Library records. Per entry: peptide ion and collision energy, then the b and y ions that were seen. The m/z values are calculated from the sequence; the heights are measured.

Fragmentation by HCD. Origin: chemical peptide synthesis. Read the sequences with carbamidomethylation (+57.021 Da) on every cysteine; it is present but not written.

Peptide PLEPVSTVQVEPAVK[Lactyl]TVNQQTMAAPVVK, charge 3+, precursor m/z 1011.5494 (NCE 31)
147.1128 <24> (y1+)
173.1284 <14> (y3++)
211.1441 <21> (b2+)
246.1812 <13> (y2+)
340.1867 <28> (b3+)
345.2496 <2> (y3+)
358.2122 <3> (y7++)
437.2395 <6> (b4+)
442.3024 <100> (y4+)
513.3395 <26> (y5+)
536.3079 <24> (b5+)
584.3766 <14> (y6+)
623.3399 <9> (b6+)
715.4171 <12> (y7+)
724.3876 <12> (b7+)
816.4648 <23> (y8+)
823.4560 <17> (b8+)
823.9536 <1> (b15++)
874.4775 <1> (b16++)
944.5234 <22> (y9+)
951.5146 <21> (b9+)
992.0326 <2> (y18++)
1050.5830 <20> (b10+)
1072.5819 <16> (y10+)
1105.5961 <1> (y20++)
1109.0917 <2> (b20++)
1179.6256 <48> (b11+)
1186.6249 <24> (y11+)
1205.6542 <1> (y22++)
1276.6783 <1> (b12+)
1285.6932 <12> (y12+)
1298.7043 <8> (y24++)
1347.7155 <10> (b13+)
1386.7410 <15> (y13+)
1446.7838 <11> (b14+)
1586.8571 <4> (y14+)
1646.9000 <4> (b15+)
1685.9254 <4> (y15+)
1854.0154 <1> (y17+)

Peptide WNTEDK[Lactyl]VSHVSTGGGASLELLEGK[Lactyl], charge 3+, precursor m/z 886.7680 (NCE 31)
110.0706 <61> (y1++)
203.1026 <6> (y3++)
301.1295 <100> (b2+)
402.1772 <9> (b3+)
405.1980 <65> (y3+)
516.2846 <10> (y9++)
518.2820 <63> (y4+)
585.2647 <18> (b9++)
631.3661 <29> (y5+)
634.7990 <8> (b10++)
646.2467 <8> (b5+)
678.3149 <20> (b11++)
757.3495 <2> (b13++)
760.4087 <60> (y6+)
813.9203 <33> (y16++)
814.3710 <8> (b15++)
857.4363 <11> (y17++)
873.4928 <24> (y7+)
906.9705 <23> (y18++)
949.9476 <2> (b18++)
960.5248 <33> (y8+)
1007.0286 <28> (y19++)
1014.4689 <1> (b19++)
1031.5619 <13> (y9+)
1064.5420 <30> (y20++)
1088.5834 <16> (y10+)
1127.5530 <2> (b21++)
1129.0634 <31> (y21++)
1145.6049 <11> (y11+)
1179.5872 <31> (y22++)
1202.6263 <51> (y12+)
1236.6086 <26> (y23++)
1303.6740 <23> (y13+)
1390.7061 <62> (y14+)
1489.7744 <32> (y15+)
1698.7719 <1> (b16+)
1713.8654 <3> (y17+)
1812.9338 <3> (y18+)

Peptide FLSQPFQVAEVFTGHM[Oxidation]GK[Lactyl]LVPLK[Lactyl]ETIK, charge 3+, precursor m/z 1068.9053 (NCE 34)
147.1128 <8> (y1+)
260.1969 <7> (y2+)
261.1598 <66> (b2+)
348.1918 <13> (b3+)
361.2445 <13> (y3+)
476.2504 <6> (b4+)
490.2871 <12> (y4+)
690.4033 <12> (y5+)
803.4873 <3> (y6+)
827.4658 <2> (y13++)
900.5400 <100> (y7+)
906.5004 <4> (y15++)
947.4985 <3> (b8+)
980.0346 <4> (y16++)
999.6085 <16> (y8+)
1029.5688 <2> (y17++)
1094.0901 <4> (y18++)
1112.6925 <9> (y9+)
1129.6086 <8> (y19++)
1179.1429 <7> (y20++)
1243.1721 <3> (y21++)
1312.8086 <3> (y10+)
1365.2328 <6> (y23++)
1369.8301 <14> (y11+)
1393.7151 <3> (b12+)
1516.8655 <3> (y12+)
1653.9244 <3> (y13+)
1710.9459 <3> (y14+)
1959.0620 <3> (y16+)

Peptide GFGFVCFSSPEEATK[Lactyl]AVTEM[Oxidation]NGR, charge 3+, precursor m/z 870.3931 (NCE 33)
175.1190 <23> (y1+)
205.0972 <17> (b2+)
232.1404 <9> (y2+)
262.1186 <29> (b3+)
346.1833 <12> (y3+)
362.1581 <6> (y6++)
409.1870 <15> (b4+)
493.2188 <22> (y4+)
508.2554 <13> (b5+)
547.2690 <8> (y9++)
622.2614 <36> (y5+)
723.3090 <100> (y6+)
810.8803 <5> (y14++)
822.3774 <68> (y7+)
893.4146 <91> (y8+)
1093.5306 <23> (y9+)
1194.5784 <16> (y10+)
1265.6155 <7> (y11+)
1620.7534 <5> (y14+)

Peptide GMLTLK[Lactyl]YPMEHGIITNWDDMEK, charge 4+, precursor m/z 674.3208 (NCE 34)
147.1128 <56> (y1+)
276.1554 <40> (y2+)
407.1959 <57> (y3+)
412.1682 <2> (y6++)
522.2228 <83> (y4+)
637.2498 <100> (y5+)
794.3590 <3> (y13++)
823.3291 <66> (y6+)
937.3720 <39> (y7+)
1038.4197 <49> (y8+)
1146.5374 <8> (y18++)
1458.6682 <2> (y12+)

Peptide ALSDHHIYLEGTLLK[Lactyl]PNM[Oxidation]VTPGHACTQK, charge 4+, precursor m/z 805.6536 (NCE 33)
147.1128 <12> (y1+)
185.1284 <20> (b2+)
272.1605 <12> (b3+)
275.1714 <7> (y2+)
331.1562 <5> (b6++)
376.2191 <14> (y3+)
387.6983 <19> (b7++)
401.1872 <4> (y7++)
469.2299 <59> (b8++)
524.2463 <9> (b5+)
525.7720 <54> (b9++)
590.2933 <45> (b10++)
618.8040 <51> (b11++)
661.3052 <81> (b6+)
669.3279 <50> (b12++)
725.8699 <24> (b13++)
774.3893 <100> (b7+)
782.4119 <7> (b14++)
801.3672 <17> (y7+)
882.4700 <10> (b15++)
937.4526 <79> (b8+)
1050.5367 <46> (b9+)
1179.5793 <41> (b10+)
1236.6007 <17> (b11+)
1337.6484 <17> (b12+)
1450.7325 <13> (b13+)
1563.8165 <35> (b14+)

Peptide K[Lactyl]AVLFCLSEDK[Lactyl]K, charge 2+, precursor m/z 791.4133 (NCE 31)
147.1128 <34> (y1+)
272.1605 <69> (b2+)
347.2289 <53> (y2+)
371.2289 <100> (b3+)
462.2558 <12> (y3+)
484.3130 <8> (b4+)
591.2985 <7> (y4+)
631.3813 <3> (b5+)
655.8367 <1> (y10++)
678.3304 <15> (y5+)
791.4146 <23> (y6+)
1120.5707 <1> (b9+)

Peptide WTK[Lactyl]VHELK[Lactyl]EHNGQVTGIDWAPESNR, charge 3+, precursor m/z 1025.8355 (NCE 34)
175.1190 <13> (y1+)
288.1343 <3> (b2+)
289.1619 <3> (y2+)
376.1939 <17> (y3+)
488.2504 <26> (b3+)
505.2365 <3> (y4+)
587.3188 <14> (b4+)
602.2892 <67> (y5+)
673.3264 <31> (y6+)
716.8646 <6> (b10++)
724.3777 <11> (b5+)
765.3708 <7> (y14++)
773.8860 <10> (b11++)
802.3968 <14> (b12++)
853.4203 <18> (b6+)
859.4057 <78> (y7+)
866.4261 <26> (b13++)
890.9217 <5> (y16++)
915.9603 <9> (b14++)
966.4841 <13> (b15++)
966.5043 <13> (b7+)
974.4326 <41> (y8+)
994.9949 <4> (b16++)
1051.5369 <4> (b17++)
1055.5011 <4> (y18++)
1087.5167 <10> (y9+)
1109.0504 <5> (b18++)
1112.0431 <6> (y19++)
1144.5382 <37> (y10+)
1166.6205 <8> (b8+)
1176.5643 <8> (y20++)
1237.6086 <6> (b20++)
1245.0939 <18> (y21++)
1245.5858 <100> (y11+)
1286.1350 <3> (b21++)
1294.6281 <7> (y22++)
1295.6631 <19> (b9+)
1344.6543 <27> (y12+)
1394.6860 <5> (y23++)
1432.7219 <4> (b10+)
1472.7129 <4> (y13+)
1529.7343 <18> (y14+)
1546.7649 <2> (b11+)
1643.7772 <12> (y15+)
1780.8362 <2> (y16+)

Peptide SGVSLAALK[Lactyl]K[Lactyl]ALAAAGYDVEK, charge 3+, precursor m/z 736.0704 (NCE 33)
145.0608 <5> (b2+)
147.1128 <8> (y1+)
244.1292 <21> (b3+)
276.1554 <16> (y2+)
327.1607 <11> (y5++)
331.1612 <14> (b4+)
375.2238 <21> (y3+)
391.1900 <1> (y7++)
426.7085 <1> (y8++)
444.2453 <10> (b5+)
450.2635 <1> (b9++)
490.2508 <23> (y4+)
515.2824 <15> (b6+)
550.3215 <21> (b10++)
585.8401 <10> (b11++)
586.3195 <18> (b7+)
642.3821 <3> (b12++)
653.3141 <16> (y5+)
677.9006 <2> (b13++)
699.4036 <16> (b8+)
710.3356 <79> (y6+)
754.4037 <5> (y13++)
781.3727 <80> (y7+)
852.4098 <91> (y8+)
899.5197 <22> (b9+)
923.4469 <100> (y9+)
1036.5310 <46> (y10+)
1099.6357 <10> (b10+)
1107.5681 <41> (y11+)
1170.6729 <23> (b11+)
1283.7570 <2> (b12+)
1307.6842 <20> (y12+)
1507.8003 <4> (y13+)
1620.8843 <1> (y14+)